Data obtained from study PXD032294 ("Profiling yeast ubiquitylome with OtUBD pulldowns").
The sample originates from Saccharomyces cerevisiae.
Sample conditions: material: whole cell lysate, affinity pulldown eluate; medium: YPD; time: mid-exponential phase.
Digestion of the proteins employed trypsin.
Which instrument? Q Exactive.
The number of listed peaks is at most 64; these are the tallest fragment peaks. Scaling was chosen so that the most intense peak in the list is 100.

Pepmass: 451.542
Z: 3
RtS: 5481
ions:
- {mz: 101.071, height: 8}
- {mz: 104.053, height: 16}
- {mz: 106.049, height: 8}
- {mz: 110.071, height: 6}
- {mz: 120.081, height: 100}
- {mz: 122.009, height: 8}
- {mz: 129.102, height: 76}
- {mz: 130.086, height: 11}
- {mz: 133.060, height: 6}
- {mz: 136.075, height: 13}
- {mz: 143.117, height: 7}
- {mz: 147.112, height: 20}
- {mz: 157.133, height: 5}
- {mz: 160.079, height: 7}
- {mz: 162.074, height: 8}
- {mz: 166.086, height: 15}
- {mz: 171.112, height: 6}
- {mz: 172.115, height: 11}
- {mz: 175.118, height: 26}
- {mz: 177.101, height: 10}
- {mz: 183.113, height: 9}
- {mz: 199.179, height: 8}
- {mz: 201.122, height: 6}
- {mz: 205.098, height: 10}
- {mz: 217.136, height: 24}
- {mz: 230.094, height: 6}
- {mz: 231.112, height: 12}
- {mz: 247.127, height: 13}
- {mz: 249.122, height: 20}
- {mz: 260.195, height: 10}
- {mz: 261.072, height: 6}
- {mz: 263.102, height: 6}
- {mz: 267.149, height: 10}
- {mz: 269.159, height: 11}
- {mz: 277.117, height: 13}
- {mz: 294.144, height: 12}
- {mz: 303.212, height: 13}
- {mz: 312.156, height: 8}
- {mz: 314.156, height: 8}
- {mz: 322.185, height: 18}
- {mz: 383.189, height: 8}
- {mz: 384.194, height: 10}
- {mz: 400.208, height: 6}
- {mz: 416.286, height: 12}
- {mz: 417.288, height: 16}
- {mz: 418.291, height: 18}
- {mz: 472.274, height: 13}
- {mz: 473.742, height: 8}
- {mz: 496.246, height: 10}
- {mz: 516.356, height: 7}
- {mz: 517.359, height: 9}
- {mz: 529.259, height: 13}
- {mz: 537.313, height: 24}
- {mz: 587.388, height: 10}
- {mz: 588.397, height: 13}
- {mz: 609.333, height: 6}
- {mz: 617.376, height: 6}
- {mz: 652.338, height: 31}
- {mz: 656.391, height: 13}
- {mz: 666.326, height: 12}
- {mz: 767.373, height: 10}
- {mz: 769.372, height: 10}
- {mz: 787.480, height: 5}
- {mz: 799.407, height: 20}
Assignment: C[Methylthio]KEFFDSFKR
Probability correct: 98%
Mods: methylthio (MMTS) blocking on C1; Calculated mass: 1351.6053 Da; Stretches of unproven order: C1-E3, S7-F8
Peak annotations: 120.08 immonium F; 122.01 a1; 175.12 y1; 261.07 b2-NH3; 269.16 y4 2+; 303.21 y2; 400.21 y6 2+; 473.74 y7 2+; 529.26 y8-H2O 2+; 537.31 y4; 652.34 y5; 799.41 y6